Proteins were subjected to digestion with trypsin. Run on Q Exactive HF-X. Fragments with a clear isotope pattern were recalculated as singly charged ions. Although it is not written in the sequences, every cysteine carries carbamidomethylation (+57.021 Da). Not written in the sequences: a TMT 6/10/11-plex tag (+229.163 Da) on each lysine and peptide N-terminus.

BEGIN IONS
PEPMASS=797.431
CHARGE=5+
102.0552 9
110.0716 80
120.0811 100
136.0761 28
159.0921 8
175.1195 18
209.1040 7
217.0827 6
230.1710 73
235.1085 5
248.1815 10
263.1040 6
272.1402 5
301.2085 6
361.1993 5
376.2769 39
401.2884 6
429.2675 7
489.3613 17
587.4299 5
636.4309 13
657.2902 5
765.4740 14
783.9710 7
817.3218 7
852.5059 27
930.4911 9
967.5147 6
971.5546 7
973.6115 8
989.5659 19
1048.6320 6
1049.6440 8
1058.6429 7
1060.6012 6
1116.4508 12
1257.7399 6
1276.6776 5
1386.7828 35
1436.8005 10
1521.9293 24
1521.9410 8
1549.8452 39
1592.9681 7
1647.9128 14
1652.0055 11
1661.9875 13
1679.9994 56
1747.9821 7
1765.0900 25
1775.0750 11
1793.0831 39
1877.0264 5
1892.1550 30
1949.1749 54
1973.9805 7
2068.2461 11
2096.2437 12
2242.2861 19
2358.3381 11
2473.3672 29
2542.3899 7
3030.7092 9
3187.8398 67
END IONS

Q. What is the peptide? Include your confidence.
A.
1. KFISDKDASIVGFFDDSFSEAHSEFLK - 99%

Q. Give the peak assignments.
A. 102.0552 is imm(E) | 110.0716 is imm(H) | 120.0811 is imm(F) | 209.1040 is int(AH) | 217.0827 is int(SE) | 230.1710 is whole tag | 235.1085 is int(SF) | 263.1040 is int(FD) | 376.2769 is y1 | 489.3613 is y2 | 587.4299 is b1 | 636.4309 is y3 | 765.4740 is y4 | 852.5059 is y5 | 971.5546 is y6-H2O | 989.5659 is y6 | 1048.6320 is b13 2+ | 1049.6440 is b5 | 1060.6012 is y7 | 1276.6776 is y9 | 1521.9293 is b7 | 1592.9681 is b8 | 1652.0055 is a9 | 1661.9875 is b9-H2O | 1679.9994 is b9 | 1765.0900 is a10 | 1775.0750 is b10-H2O | 1793.0831 is b10 | 1892.1550 is b11 | 1949.1749 is b12 | 2068.2461 is a13 | 2096.2437 is b13 | 2358.3381 is b15 | 2473.3672 is b16 | 2542.3899 is b17-H2O

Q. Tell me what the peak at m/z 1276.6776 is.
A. m/z 1276.6776 is labelled y9, which refers to the last 9 residues (SEAHSEFLK), charge 1+.

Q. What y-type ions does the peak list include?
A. y1, y2, y3, y4, y5, y6, y7 and y9.